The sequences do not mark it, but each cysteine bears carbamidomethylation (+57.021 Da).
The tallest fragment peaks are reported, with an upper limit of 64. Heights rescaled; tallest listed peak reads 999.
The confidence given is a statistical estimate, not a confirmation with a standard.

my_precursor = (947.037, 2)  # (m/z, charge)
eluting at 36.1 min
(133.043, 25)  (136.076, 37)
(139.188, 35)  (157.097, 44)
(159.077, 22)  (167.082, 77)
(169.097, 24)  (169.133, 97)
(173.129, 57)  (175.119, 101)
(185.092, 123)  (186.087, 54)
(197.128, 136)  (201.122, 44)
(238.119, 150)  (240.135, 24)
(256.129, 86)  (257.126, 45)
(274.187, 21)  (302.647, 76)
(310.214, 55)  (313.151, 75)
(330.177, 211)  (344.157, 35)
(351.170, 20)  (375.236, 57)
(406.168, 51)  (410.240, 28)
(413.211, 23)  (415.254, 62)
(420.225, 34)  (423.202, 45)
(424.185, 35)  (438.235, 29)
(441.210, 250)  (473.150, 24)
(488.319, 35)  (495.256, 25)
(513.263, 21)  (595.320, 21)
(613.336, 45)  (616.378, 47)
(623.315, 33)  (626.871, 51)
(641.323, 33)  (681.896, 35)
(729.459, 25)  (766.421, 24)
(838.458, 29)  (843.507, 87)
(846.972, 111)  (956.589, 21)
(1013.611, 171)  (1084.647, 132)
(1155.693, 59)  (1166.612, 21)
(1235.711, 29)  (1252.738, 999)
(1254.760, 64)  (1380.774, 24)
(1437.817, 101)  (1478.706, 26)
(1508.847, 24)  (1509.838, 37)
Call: SLPSAGQPAAGINLQITVR
Certainty: 90%
Runners-up: none found
Mods: none
Formula: C82H141N25O26
Intensity explained: 74%
From protein: Coatomer subunit gamma (EmuJ_000129600, A0A087VZ69)
Protein positions: 885-903
Taxon: Echinococcus multilocularis
Order taken from the database: S1-L2, P3-S4
Identified fragments:
| m/z | ion |
|---|---|
| 1252.74 | y12 |
| 441.21 | PSAGQ internal |
| 1013.61 | y9 |
| 238.12 | PSA-H2O internal |
| 1084.65 | y10 |
| 185.09 | PS internal |
| 846.97 | y17^2 |
| 175.12 | y1 |
| 1437.82 | y14 |
| 843.51 | y7 |
| 256.13 | PSA internal |
| 167.08 | PS-H2O internal |
| 313.15 | PSAG internal |
| 1155.69 | y11 |
| 375.24 | y3 |
| 173.13 | a2 |
| 186.09 | GQ internal |
| 626.87 | y12^2 |
| 616.38 | y5 |
| 257.13 | AGQ internal |
| 157.10 | PS-CO internal |
| 201.12 | b2 |
| 1509.84 | y15 isotope |
| 344.16 | SAGQ internal |
| 681.90 | y13-H2O^2 |
| 488.32 | y4 |
| 623.32 | b7-H2O |
| 641.32 | b7 |
| 438.24 | b5-H2O |
| 838.46 | y17-NH3^2 |
| 1235.71 | y12-NH3 |
| 410.24 | PAAGI internal |
| 495.26 | b6-H2O |
| 729.46 | y6 |
| 169.10 | PA internal |
| 1508.85 | y15 |
| 240.14 | PAA internal |
| 159.08 | SA internal |
| 956.59 | y8 |
| 274.19 | y2 |
| 513.26 | b6 |

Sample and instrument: Sample: Echinococcus multilocularis. The enzyme used for digestion was trypsin. Fragmentation: HCD.